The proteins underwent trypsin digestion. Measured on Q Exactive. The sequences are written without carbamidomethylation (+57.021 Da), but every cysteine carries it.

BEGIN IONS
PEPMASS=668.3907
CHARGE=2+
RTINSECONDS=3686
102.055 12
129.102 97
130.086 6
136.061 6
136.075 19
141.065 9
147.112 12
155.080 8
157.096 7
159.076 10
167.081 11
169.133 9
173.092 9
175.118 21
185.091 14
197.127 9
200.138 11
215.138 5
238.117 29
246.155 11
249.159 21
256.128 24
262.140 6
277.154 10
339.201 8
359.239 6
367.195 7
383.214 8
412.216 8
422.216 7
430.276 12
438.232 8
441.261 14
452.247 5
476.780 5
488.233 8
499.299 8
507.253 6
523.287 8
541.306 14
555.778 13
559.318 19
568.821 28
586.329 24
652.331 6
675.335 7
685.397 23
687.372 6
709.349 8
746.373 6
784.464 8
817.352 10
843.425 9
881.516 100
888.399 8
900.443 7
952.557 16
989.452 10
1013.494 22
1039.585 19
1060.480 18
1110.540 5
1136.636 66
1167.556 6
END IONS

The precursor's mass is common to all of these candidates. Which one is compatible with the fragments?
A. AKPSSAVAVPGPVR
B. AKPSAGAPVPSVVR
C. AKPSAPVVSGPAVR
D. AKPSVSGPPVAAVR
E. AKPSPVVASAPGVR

C, namely AKPSAPVVSGPAVR. b and y ions matched in the spectrum: 7 for A, 9 for B, 13 for C, 7 for D and 9 for E.

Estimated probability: 98%
Fragment matches: y9+ at 881.52, y12+ at 1136.64, internal PSA-H2O at 238.12, y12++ at 568.82, y6+ at 586.33, internal PSA at 256.13, y7+ at 685.40, y1+ at 175.12, y11+ at 1039.59, y10+ at 952.56, y9++ at 441.26, b2+ at 200.14, y5+ at 499.30, b12-NH3++ at 523.29, y8+ at 784.46, b5-NH3+ at 438.23, b4-NH3+ at 367.20, internal PSAPV at 452.25, y10++ at 476.78